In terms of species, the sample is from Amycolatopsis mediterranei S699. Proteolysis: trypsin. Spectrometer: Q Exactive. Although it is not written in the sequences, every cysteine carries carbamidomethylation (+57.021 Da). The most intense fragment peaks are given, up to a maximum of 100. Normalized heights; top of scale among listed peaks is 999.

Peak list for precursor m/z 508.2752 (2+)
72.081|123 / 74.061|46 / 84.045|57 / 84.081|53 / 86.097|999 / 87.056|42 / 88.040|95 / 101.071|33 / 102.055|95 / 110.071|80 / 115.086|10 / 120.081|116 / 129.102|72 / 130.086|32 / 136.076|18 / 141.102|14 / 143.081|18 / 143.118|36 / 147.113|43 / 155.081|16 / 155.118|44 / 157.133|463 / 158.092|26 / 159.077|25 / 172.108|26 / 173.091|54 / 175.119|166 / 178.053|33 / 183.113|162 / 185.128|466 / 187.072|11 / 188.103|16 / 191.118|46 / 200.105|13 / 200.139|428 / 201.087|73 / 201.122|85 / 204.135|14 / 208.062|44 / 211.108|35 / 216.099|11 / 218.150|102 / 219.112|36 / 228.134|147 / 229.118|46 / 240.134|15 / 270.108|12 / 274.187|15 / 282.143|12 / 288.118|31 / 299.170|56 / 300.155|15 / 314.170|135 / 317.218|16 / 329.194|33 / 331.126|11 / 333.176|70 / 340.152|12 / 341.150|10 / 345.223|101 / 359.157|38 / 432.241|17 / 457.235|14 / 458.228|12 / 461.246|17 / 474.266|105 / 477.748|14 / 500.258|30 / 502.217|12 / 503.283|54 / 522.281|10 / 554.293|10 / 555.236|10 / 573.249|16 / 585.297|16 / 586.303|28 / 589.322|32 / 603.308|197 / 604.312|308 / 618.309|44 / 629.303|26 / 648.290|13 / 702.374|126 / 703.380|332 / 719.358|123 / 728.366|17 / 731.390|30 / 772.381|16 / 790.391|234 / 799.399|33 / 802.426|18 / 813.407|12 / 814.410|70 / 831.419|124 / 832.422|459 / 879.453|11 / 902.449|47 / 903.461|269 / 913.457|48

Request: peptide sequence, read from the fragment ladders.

The 2+ precursor at m/z 508.2752 corresponds to a neutral mass of 1014.536 Da.

From the C-terminus, the y series, with water plus one proton (19.018) as its origin:
y1 175.119: +156.101 = R
y2 274.187: +99.068 = V
y3 345.223: +71.036 = A
y4 474.266: +129.043 = E
y5 603.308: +129.042 = E
y6 702.374: +99.066 = V
y7 831.419: +129.045 = E
y8 902.449: +71.030 = A
Beyond the last y ion, up to the whole peptide (MH+): 113.09 = L/I

b ions, from the N-terminus, starting at a proton (1.007):
b2 185.128: +184.121 = a gap that fits A + L/I (order open)
b3 314.170: +129.042 = E

The matched sequence, LAEVEEAVR, has a theoretical mass of 1014.535 Da. Caveat: nothing in these steps tells L from I.

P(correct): 99%
Annotated peaks: [(175.119, "y1"), (274.187, "y2"), (345.223, "y3"), (474.266, "y4"), (603.308, "y5"), (702.374, "y6"), (831.419, "y7"), (902.449, "y8"), (185.128, "b2"), (314.170, "b3"), (158.092, "y1-NH3"), (457.235, "y4-NH3"), (585.297, "y5-H2O"), (813.407, "y7-H2O"), (157.133, "a2"), (282.143, "internal-AEV-H2O"), (300.155, "internal-AEV"), (72.081, "immonium V"), (84.045, "immonium E-H2O"), (86.097, "immonium L/I"), (102.055, "immonium E")]
Likely co-fragmented peptide: NLATDAVDAK, charge 2, m/z 509.26; its peaks: y1 147.113, y2 218.150, b2 228.134, b3 299.170, y3 333.176, y4 432.241, y5 503.283, y6 618.309, y7 719.358, y8 790.391